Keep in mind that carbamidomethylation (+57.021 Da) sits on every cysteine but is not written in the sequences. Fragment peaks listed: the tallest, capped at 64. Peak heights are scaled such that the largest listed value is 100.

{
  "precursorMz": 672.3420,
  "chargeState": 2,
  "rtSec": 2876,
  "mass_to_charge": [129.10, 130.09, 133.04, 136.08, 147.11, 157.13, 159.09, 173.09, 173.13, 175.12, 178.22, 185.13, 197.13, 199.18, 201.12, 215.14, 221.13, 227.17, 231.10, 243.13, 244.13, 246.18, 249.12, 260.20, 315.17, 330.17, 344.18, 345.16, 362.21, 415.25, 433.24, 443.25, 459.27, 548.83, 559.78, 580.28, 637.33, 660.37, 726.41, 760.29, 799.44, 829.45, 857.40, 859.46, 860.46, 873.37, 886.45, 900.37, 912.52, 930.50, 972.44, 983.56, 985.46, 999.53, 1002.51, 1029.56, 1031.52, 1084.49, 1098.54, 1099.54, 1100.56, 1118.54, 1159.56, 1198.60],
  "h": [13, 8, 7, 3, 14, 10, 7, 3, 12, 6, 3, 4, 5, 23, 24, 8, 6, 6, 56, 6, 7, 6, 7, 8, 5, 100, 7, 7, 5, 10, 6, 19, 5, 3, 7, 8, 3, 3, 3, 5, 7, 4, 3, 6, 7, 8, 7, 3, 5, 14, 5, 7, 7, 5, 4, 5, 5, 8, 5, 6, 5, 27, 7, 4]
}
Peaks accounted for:
  147.11 y1
  260.20 y2
  726.41 y6
  886.45 y7
  999.53 y8
  1159.56 y9
  580.28 y9^2+
  185.13 b2
  345.16 b3
  1084.49 b9
  129.10 y1-H2O
  130.09 y1-NH3
  157.13 a2
  133.04 imm C(cam)
Match: ALCLCHTVEIK 90%
Modified residues: only the fixed ones; Calculated mass: 1342.6737 Da; Precursor mass error: -3.2 ppm; Explained intensity: 18%; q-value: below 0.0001; Source protein: Phospholipid-transporting ATPase IG (ATP11C, Q8NB49); Location: 468-478; Taxon: Homo sapiens; Observed mass: 1342.669 Da; Stretches of unproven order: A1-L2, H6-E9
Further peaks fit a co-eluting peptide: TAAAVAAQSGILDR/2 at m/z 672.37, with b2 173.09, y1 175.12, b3 244.13, b4 315.17, y6 660.37, y8 859.46, y9 930.50, y10 1029.56

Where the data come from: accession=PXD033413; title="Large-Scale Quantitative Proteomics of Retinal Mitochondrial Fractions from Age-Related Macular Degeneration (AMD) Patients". The sample material stems from Homo sapiens. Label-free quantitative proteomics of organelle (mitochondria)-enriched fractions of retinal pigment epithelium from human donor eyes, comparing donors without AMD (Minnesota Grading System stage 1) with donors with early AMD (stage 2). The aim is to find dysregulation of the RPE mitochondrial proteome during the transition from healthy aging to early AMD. The sample: material: retinal pigment epithelium, organelle-enriched fraction; clinical group: early AMD (Minnesota Grading System stage 2). The peptides come from proteins digested with trypsin. Measured on Orbitrap Fusion Lumos.